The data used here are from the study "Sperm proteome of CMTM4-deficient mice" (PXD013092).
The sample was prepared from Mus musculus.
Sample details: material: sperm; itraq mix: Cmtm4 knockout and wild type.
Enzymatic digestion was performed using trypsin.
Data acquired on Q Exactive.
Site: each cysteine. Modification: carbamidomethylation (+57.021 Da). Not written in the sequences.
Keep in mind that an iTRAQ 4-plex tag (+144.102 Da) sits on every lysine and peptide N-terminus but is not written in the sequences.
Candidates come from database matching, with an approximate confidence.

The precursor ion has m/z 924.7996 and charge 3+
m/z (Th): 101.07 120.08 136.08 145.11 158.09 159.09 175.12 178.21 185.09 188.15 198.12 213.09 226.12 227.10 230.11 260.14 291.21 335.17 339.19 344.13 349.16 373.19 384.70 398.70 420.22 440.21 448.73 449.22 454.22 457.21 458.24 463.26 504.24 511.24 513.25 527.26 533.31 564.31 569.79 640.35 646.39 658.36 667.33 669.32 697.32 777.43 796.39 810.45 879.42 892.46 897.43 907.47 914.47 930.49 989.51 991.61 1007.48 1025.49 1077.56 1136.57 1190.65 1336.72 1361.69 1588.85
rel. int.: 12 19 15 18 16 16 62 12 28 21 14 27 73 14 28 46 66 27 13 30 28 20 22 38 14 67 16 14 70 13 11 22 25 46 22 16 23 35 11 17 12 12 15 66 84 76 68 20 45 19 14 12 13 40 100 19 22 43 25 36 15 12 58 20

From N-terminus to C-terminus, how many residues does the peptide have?
24 residues in total.

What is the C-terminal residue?
Arginine, R.

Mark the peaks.
y1 +R (175.12), y4 +SAS (420.22), y5 +L (533.31), y6 +I (646.39), y7 +M (777.43), y8 +D (892.46), y9 +P (989.51), y10 +F (1136.57), y12 +PQ (1361.69), b2 +GH (339.19), b3 +N(+0.98) (454.22), b4 +G (511.24), b5 +W (697.32), b5 2+ (349.16), b6 +V (796.39), b6 2+ (398.70), b7 +T (897.43), b7 2+ (449.22), b8 +Q (1025.49), b8 2+ (513.25), b9 2+ +I (569.79), y1-NH3 (158.09), b7-H2O (879.42), b7-H2O 2+ (440.21), b8-H2O (1007.48), b8-H2O 2+ (504.24), a5 (669.32), internal PD-CO (185.09), internal PQ-CO (198.12), internal PD (213.09), internal PQ (226.12), internal TQ (230.11), internal PDM (344.13), internal PQF (373.19), internal PDMI (457.21), imm. Q (101.07), imm. F (120.08), imm. W (159.09), intact tag (145.11)

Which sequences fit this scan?
GHN(+0.98)GWVTQIATTPQFPDMILSASR (0.99)

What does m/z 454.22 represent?
Ion: b3. m/z: 454.22. Corresponds to the first 3 residues (GHN), charge 1+.

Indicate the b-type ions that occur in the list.
b2, b3, b4, b5, b6, b7, b8 and b9.

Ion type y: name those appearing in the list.
y1, y4, y5, y6, y7, y8, y9, y10 and y12.